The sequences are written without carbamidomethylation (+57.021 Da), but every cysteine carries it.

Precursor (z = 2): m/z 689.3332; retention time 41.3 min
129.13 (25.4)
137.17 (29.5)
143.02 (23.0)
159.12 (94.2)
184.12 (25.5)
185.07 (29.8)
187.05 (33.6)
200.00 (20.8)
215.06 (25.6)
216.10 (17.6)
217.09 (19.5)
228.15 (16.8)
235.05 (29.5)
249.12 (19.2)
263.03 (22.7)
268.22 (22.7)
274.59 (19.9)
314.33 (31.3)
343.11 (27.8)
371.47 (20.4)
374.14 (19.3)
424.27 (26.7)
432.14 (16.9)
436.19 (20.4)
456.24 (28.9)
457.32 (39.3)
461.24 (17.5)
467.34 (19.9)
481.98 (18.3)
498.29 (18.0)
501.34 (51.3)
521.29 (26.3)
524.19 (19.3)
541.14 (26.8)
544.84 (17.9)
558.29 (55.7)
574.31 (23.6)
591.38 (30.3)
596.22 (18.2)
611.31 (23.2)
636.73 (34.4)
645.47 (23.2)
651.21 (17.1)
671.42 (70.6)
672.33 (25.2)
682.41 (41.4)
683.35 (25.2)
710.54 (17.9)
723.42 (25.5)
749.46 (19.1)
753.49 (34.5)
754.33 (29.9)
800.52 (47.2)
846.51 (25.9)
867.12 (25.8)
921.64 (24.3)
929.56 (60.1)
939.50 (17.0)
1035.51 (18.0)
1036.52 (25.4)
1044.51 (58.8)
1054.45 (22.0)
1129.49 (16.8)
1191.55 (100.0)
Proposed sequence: SVFDEELTNTSK(+8.01)
Match probability: 0.99
Theoretical neutral mass: 1376.6551 Da | Matched intensity: 36% | Backbone bonds with an ion: 8 of 11 | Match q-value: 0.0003 | Order not shown by the fragments: S1-V2, T10-K12
Fragment annotation: 343.11 y_3 | 457.32 y_4 | 558.29 y_5 | 671.42 y_6 | 800.52 y_7 | 929.56 y_8 | 1044.51 y_9 | 1191.55 y_10 | 596.22 y_10²⁺ | 187.05 b_2 | 1035.51 b_9 | 137.17 y_1-H2O | 159.12 a_2 | 672.33 y_6 13C

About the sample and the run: Organism of origin: Homo sapiens. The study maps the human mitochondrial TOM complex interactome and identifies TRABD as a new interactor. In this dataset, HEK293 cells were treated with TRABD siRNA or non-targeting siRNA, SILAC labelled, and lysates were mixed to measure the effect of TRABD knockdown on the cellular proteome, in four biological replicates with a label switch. SILAC-labelled HEK293 Flp-In T-REx cells, siRNA knockdown for 72 h, equal lysate amounts mixed, urea lysis, reduction/alkylation, tryptic in-solution digestion; Vanquish Neo UHPLC coupled to Orbitrap Ascend Tribrid. Recorded for this sample: strain: HEK293 Flp-In T-REx; material: whole cell lysate; medium: SILAC DMEM high glucose with 10% dialyzed FBS; time: 72 h after siRNA transfection; silac mix: TRABD siRNA versus non-targeting siRNA. Digestion was done with trypsin. MS instrument: Orbitrap Ascend | fragmentation: HCD. Fragment tolerance: 0.5 m/z.